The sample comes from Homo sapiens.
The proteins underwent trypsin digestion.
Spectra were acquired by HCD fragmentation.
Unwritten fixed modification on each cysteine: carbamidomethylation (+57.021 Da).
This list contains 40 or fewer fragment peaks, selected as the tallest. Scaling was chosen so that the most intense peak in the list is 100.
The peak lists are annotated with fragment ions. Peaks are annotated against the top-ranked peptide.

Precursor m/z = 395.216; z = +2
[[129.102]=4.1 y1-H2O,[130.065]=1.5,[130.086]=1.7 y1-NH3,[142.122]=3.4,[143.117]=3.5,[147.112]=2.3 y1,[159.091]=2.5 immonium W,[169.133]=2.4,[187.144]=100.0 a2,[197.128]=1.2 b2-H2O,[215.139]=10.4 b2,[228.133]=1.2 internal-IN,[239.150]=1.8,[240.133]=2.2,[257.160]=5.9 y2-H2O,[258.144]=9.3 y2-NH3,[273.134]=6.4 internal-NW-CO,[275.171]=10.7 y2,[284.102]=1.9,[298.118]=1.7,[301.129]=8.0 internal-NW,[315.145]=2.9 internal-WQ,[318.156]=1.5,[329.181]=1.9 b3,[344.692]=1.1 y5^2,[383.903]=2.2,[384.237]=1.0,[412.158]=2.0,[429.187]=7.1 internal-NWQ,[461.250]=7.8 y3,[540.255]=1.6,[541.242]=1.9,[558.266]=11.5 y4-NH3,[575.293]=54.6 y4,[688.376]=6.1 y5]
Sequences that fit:
#1 TINWQK [99%]
Formula: C36H56N10O10 | Source protein: E3 ubiquitin-protein ligase UBR4 (UBR4, Q5T4S7) | Residues: 3287-3292 | Organism: Homo sapiens | Neutral mass: 788.417 Da | Order taken from the database: none